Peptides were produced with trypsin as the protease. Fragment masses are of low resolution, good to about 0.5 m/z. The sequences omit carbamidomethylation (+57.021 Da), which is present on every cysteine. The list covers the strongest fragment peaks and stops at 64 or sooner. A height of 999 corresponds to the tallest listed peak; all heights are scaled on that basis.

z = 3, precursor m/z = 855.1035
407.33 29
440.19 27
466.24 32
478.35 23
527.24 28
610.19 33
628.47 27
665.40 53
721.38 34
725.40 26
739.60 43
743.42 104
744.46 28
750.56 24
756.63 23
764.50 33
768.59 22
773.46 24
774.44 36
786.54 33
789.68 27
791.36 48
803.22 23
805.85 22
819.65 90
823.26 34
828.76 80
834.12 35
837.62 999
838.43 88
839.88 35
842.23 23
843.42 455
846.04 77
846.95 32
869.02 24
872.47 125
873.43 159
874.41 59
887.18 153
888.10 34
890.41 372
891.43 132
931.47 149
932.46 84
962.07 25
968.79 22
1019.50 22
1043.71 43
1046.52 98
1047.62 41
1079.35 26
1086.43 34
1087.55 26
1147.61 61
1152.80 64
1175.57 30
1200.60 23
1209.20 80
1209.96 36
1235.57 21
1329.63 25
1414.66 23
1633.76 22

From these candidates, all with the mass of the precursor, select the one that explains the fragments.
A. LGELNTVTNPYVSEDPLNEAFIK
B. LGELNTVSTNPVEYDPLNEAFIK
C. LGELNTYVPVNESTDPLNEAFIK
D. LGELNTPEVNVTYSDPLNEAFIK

C fits best. Count of matched b and y ions: 13 for A, 12 for B, 20 for C and 13 for D.

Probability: 0.99
Peak labels: 407.33 y3, 478.35 y4, 721.38 y6, 931.47 y8, 466.24 y8++, 1046.52 y9, 1147.61 y10, 837.62 y15++, 887.18 y16++, 527.24 b5, 791.36 b7, 890.41 b8, 1086.43 b10, 1200.60 b11, 1329.63 b12, 665.40 b12++, 1209.20 b22++, 610.19 b6-H2O, 774.44 b7-NH3, 872.47 b8-H2O, 873.43 b8-NH3, 828.76 y15-H2O++ or y15-NH3++, 874.41 b8-NH3 13C, 891.43 b8 13C, 932.46 y8 13C, 1047.62 y9 13C, 1087.55 b10 13C